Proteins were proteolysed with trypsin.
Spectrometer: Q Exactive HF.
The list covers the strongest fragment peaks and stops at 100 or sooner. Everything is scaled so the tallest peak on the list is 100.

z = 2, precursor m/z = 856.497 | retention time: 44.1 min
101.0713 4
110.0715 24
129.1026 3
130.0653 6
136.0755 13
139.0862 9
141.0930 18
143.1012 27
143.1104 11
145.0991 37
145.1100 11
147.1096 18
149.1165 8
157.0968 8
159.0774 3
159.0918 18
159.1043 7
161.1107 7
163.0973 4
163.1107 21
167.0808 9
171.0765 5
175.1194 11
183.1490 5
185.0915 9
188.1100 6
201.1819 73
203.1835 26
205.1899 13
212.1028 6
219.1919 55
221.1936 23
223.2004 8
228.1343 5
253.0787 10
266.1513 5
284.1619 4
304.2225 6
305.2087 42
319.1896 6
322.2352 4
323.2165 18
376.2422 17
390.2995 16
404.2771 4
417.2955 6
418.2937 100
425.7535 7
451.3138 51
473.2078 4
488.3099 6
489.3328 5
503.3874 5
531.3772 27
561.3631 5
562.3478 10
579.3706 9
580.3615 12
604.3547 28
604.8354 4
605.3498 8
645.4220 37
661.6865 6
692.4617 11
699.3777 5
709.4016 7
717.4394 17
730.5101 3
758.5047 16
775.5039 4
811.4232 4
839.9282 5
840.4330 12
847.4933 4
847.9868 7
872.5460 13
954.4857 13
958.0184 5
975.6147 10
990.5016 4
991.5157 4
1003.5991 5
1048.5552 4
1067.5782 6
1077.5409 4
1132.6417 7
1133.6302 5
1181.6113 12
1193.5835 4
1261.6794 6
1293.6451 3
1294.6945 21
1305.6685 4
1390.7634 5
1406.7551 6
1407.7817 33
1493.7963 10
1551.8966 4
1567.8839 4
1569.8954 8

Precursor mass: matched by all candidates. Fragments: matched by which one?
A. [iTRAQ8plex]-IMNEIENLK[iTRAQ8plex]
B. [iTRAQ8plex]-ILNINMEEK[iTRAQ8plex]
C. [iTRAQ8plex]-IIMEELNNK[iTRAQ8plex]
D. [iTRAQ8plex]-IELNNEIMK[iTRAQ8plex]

B. For the b and y ions, the match counts are 4 for A, 16 for B, 6 for C and 4 for D.

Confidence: very strong
Annotation: 418.2937 (b1); 451.3138 (y1); 645.4220 (b3); 531.3772 (b2); 1294.6945 (y8); 390.2995 (a1); 758.5047 (b4); 872.5460 (b5); 954.4857 (y5); 580.3615 (y2); 1181.6113 (y7); 840.4330 (y4); 562.3478 (y2-18); 1132.6417 (b7); 847.9868 (precursor-17^2); 709.4016 (y3); 1067.5782 (y6); 1261.6794 (b8); 1003.5991 (b6); 503.3874 (a2); 847.4933 (precursor-18^2); 730.5101 (a4)